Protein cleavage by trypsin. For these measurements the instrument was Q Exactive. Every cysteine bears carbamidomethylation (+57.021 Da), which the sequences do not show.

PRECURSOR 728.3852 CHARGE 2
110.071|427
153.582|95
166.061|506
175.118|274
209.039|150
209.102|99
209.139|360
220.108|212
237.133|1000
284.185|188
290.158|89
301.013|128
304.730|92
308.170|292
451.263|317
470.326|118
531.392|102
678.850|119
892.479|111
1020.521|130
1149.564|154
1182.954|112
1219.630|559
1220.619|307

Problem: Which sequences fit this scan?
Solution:
1. VHAQQQVVDLYR - 99%

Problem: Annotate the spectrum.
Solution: Imm-H 110.071, y1 175.118, int HA 209.102, a2 209.139, b2 237.133, b3-H2O 290.158, b3 308.170, y3 451.263, y11 2+ 678.850, y7 892.479, y10 1219.630

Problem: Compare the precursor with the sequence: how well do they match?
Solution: Theory gives m/z 728.3888; the error is then -4.9 ppm.

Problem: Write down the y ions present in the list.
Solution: y1, y3, y7, y10 and y11.